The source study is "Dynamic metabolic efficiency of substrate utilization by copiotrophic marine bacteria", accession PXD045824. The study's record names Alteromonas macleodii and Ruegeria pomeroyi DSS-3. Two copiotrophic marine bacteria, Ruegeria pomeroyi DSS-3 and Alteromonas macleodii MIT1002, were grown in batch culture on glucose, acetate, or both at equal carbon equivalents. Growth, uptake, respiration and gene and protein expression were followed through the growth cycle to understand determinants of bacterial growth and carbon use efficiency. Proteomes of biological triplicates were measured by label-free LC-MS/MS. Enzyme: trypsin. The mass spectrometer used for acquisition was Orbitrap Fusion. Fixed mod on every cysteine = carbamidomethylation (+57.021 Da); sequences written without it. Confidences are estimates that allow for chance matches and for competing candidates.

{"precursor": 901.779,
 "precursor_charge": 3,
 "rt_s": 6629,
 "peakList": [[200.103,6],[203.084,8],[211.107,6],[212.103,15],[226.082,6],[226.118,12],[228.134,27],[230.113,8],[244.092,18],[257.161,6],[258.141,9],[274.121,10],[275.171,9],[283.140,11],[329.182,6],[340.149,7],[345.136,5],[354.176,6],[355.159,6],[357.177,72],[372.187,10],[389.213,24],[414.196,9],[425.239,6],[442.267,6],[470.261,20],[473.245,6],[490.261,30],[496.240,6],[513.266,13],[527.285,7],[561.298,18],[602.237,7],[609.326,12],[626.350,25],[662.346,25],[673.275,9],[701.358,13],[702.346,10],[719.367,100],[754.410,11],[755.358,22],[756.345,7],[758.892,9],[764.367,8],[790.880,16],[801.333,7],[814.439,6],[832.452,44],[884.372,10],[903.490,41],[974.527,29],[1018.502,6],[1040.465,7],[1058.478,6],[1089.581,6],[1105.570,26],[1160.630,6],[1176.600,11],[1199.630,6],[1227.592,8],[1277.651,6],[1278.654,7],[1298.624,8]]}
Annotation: int AQ (200.103), int AM (203.084), b2-17 (211.107), int QT-18 (212.103), int NE-18 (226.082), b2 (228.134), int QT (230.113), int NE (244.092), y2-18 (257.161), y2-17 (258.141), int AMA (274.121), y2 (275.171), a3 (329.182), b3-17 (340.149), b3 (357.177), y3-17 (372.187), y3 (389.213), int NEIG (414.196), a4 (442.267), b4 (470.261), y4 (490.261), b5 (527.285), y5 (561.298), b6-17 (609.326), b6 (626.350), y6 (662.346), y7-18 (701.358), y7-17 (702.346), y7 (719.367), b7 (754.410), y8-18 (814.439), y8 (832.452), y9 (903.490), y10 (974.527), y11 (1105.570), y12 (1176.600), b11 (1227.592), y13 (1277.651), y13 iso1 (1278.654), b12 (1298.624)
Candidate: INEIGVQTDQEAQTAMAAIGTATNQK
P(correct): 0.99
Alternative assignments: n/a
Monoisotopic mass: 2702.3181 Da
Bond coverage: 20 of 25
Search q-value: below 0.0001
Protein match: Uncharacterized protein (SPO3325, Q5LN87)
Observed mass: 2702.315 Da
Residues whose order the peaks leave open: I1-N2, T8-E11, Q25-K26